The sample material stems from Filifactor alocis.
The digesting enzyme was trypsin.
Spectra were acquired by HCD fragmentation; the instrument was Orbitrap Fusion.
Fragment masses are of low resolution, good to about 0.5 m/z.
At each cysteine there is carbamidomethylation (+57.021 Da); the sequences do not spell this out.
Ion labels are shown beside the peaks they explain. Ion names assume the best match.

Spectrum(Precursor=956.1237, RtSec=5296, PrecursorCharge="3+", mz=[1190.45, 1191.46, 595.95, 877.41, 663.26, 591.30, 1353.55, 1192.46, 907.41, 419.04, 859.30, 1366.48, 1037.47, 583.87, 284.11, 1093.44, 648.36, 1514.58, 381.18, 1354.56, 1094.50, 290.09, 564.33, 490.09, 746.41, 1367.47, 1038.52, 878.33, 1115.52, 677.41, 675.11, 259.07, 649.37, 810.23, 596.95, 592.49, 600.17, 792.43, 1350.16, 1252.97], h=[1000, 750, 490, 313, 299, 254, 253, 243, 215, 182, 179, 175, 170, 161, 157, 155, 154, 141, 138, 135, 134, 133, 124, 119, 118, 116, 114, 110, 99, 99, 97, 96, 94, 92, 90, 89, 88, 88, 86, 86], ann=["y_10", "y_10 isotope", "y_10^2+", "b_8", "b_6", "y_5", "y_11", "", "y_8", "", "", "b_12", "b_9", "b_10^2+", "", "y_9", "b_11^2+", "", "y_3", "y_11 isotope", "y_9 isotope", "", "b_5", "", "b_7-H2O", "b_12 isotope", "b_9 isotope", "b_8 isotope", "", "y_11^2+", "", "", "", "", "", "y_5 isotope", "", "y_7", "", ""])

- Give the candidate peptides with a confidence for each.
  NHVNVVTICEEAFYPWDSNPIYAK
Chance of being right: 0.99